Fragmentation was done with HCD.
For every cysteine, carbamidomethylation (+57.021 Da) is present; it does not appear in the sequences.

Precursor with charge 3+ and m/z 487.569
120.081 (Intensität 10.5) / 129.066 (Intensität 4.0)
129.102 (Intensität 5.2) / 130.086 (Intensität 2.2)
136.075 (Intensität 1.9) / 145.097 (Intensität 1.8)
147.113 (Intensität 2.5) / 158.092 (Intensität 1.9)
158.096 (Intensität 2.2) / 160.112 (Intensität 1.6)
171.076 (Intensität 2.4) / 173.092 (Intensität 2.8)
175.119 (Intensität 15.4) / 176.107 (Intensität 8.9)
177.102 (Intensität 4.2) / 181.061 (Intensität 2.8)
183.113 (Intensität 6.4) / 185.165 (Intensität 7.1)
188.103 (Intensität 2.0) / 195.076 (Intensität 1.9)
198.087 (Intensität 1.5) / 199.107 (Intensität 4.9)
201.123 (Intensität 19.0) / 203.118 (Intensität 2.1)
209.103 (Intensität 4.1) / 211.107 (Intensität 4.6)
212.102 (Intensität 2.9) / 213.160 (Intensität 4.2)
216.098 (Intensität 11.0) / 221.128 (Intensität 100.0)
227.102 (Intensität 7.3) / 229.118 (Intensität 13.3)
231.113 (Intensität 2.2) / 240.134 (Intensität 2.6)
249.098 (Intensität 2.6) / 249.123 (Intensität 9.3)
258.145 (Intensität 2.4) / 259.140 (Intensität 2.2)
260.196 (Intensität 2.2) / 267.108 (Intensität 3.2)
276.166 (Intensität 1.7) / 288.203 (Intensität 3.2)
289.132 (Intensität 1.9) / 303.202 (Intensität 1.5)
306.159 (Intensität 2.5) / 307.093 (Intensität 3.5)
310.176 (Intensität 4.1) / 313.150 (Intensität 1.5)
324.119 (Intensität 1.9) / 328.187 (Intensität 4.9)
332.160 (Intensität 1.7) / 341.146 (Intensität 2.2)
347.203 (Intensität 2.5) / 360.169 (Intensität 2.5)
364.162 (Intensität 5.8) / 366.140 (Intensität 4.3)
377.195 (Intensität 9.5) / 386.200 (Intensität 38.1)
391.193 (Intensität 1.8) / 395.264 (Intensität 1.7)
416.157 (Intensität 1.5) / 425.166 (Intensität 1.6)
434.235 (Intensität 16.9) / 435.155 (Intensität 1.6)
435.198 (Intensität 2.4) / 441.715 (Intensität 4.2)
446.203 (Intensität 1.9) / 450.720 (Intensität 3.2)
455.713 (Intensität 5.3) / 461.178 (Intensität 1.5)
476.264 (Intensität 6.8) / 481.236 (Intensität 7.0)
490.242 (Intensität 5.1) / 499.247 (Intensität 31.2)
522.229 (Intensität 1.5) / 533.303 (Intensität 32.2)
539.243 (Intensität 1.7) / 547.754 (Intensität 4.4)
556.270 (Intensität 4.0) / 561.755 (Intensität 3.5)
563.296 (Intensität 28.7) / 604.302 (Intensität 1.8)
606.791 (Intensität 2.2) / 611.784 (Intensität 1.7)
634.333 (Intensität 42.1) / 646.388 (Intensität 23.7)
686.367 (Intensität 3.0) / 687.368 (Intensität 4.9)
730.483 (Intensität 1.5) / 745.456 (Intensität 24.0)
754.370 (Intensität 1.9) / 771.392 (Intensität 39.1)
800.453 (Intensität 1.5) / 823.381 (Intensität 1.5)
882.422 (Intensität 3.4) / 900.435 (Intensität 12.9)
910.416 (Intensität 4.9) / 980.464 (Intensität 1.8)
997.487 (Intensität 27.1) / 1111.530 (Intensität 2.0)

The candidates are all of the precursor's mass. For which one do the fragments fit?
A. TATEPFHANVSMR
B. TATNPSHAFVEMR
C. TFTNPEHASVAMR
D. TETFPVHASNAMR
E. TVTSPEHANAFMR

(C)

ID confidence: 99%
Fragment annotation:
a2 221.128
y6 634.333
y7 771.392
y7^2 386.200
y9^2 499.247
y5 563.296
y9 997.487
y1 175.119
y8 900.435
internal TN 216.098
imm F 120.081
y3 377.195
b2 249.123
internal PE 227.102
y4 476.264
internal PEH 364.162
y9-H2O^2 490.242
internal PE-CO 199.107
y10-NH3^2 547.754
y8-H2O^2 441.715
internal HA 209.103
y10^2 556.270
y8-H2O 882.422
y8^2 450.720
internal EH 267.108
internal NP 212.102
internal ASV-H2O 240.134
internal EH-H2O 249.098
y2 306.159
y3-NH3 360.169
internal PEHA 435.198
internal ASV 258.145
b2-H2O 231.113
y11^2 606.791
internal NPE 341.146
internal TN-CO 188.103
y10 1111.530
b4-H2O 446.203
y2-NH3 289.132
y1-NH3 158.092
y7-NH3 754.370
y9-NH3 980.464
b3-H2O 332.160
internal TN-H2O 198.087
internal PEHAS 522.229
internal TNP 313.150